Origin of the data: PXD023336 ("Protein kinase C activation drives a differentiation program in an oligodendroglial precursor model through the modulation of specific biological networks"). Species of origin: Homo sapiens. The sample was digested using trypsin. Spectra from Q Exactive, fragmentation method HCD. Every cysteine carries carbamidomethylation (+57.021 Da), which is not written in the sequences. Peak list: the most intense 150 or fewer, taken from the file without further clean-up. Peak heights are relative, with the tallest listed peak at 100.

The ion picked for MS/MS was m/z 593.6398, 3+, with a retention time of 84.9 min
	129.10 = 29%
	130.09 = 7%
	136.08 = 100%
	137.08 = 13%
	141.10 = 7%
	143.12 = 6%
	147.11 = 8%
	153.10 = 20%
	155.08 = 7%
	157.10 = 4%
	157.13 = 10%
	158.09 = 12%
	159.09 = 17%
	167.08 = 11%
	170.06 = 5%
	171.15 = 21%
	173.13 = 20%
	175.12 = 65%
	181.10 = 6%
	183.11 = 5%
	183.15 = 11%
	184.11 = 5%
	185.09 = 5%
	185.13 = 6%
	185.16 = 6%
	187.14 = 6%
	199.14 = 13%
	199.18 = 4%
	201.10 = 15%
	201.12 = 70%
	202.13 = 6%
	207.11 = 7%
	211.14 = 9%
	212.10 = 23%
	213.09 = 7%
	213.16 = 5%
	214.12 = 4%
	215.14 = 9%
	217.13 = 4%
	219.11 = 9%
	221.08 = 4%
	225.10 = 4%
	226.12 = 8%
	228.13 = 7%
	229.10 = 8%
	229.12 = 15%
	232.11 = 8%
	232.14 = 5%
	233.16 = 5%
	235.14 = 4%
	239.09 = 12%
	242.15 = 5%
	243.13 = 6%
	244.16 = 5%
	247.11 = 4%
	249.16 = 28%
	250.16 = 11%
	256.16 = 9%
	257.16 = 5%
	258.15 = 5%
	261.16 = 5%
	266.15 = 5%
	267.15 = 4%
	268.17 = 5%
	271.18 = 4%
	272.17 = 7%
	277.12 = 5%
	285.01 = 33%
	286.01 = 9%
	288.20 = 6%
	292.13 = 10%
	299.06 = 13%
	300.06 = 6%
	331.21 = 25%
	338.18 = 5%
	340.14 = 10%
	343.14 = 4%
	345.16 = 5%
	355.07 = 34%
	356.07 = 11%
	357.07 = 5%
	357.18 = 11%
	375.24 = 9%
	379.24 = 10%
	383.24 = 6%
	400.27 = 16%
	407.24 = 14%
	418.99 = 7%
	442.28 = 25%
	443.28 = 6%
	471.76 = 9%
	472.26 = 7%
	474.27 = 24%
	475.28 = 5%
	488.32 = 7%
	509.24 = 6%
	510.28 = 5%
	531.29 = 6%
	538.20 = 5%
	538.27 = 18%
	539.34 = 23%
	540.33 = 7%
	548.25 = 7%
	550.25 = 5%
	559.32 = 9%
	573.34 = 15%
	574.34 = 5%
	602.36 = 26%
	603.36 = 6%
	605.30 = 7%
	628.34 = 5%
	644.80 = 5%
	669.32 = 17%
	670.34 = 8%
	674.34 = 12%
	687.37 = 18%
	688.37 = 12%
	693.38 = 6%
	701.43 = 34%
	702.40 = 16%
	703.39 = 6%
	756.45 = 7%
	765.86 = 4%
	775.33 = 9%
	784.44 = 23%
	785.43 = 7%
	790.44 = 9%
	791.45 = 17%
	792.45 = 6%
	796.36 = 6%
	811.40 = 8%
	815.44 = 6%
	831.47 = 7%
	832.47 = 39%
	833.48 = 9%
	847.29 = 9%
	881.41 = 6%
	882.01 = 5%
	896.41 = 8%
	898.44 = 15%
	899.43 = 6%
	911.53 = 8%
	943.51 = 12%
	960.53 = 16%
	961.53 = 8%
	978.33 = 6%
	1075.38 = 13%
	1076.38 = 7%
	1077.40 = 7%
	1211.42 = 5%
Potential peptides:
* IYTVYQLSHDIDVGR (fairly high)
Calculated mass: 1777.8999 Da; Error: -1.3 ppm; Matched intensity: 18%; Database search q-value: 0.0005; Protein: tRNA (32-2'-O)-methyltransferase regulator THADA (THADA, Q6YHU6); Organism: Homo sapiens; Measured neutral mass: 1777.898 Da; Residues whose order the peaks leave open: I1-L7, I11-D12
Labelled peaks:
136.08 Y immonium
137.08 Y immonium 13C
158.09 y1-NH3
175.12 y1
232.14 y2
249.16 a2
250.16 a2 13C
331.21 y3
559.32 y5
674.34 y6
811.40 y7
881.41 y8-NH3
898.44 y8
Probably co-isolated: VVAHMMPDLPNVGLER (3+, m/z 593.31): b2 199.14, b4 407.24, y4 474.27, y5 573.34, b6 669.32, y6 687.37